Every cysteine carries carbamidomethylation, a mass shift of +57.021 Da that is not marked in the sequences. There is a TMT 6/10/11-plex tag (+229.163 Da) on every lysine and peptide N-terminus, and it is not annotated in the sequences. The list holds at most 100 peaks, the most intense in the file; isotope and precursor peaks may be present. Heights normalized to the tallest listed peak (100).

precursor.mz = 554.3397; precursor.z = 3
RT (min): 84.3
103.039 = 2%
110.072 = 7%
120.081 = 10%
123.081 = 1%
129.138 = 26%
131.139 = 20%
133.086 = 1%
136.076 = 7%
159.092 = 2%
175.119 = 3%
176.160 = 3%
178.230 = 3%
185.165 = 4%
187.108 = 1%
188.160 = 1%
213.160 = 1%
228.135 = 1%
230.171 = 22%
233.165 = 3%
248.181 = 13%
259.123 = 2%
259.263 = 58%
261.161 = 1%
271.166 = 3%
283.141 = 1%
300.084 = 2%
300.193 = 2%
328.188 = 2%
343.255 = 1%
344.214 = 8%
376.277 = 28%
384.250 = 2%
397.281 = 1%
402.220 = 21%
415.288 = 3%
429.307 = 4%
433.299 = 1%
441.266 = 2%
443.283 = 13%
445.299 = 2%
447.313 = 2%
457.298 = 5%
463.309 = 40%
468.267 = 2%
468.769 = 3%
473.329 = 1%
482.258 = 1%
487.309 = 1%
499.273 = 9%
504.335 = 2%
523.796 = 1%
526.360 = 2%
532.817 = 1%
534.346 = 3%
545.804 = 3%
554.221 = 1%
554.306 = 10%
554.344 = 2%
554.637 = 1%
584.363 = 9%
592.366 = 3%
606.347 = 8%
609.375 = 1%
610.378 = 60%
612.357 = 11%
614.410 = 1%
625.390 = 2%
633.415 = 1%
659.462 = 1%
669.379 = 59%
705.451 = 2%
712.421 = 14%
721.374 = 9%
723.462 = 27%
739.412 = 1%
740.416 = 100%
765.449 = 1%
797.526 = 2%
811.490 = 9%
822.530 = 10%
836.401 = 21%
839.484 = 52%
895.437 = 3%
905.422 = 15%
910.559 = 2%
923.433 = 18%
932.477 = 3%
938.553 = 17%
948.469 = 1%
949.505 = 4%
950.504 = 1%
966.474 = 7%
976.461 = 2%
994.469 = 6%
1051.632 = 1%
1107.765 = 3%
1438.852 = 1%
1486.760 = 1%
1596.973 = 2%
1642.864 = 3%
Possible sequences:
- GDPIGAVVIFSK: 0.99
PTMs: only the fixed ones
Chemical formula: C72[13C]8H131N15[15N]2O20
Monoisotopic mass: 1659.9965 Da
Bond coverage: 10 of 11
Protein match: Stage V sporulation protein T (spoVT, P37554)
Protein positions: 142-153
Protein's organism: Bacillus subtilis
Measured neutral mass: 1659.997 Da
Peptide ends: one end was not made by the enzyme
Residues whose order the peaks leave open: G1-D2
Peak labels: y1 at 376.28; y2 at 463.31; y3 at 610.38; y4 at 723.46; y5 at 822.53; b2 at 402.22; b3 at 499.27; b4 at 612.36; b5 at 669.38; b6 at 740.42; b7 at 839.48; b8 at 938.55; b9 at 1051.63; y2-H2O at 445.30; y3-H2O at 592.37; y4-H2O at 705.45; a4 at 584.36; a6 at 712.42; a7 at 811.49; a8 at 910.56; precursor+++ at 554.34; int(VI-CO) at 185.17; int(VI) at 213.16; int(GAV) at 228.14; int(IF-CO) at 233.17; int(IF) at 261.16; imm F at 120.08; cleaved tag at 230.17; reporter at 129.14; reporter at 131.14

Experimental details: Sample: Bacillus subtilis PY79. Sample details: strain: PY79; material: mature spores; extract: high pH reversed-phase peptide fraction; fraction: 6. The proteins were cleaved with trypsin. Instrument | Orbitrap Fusion.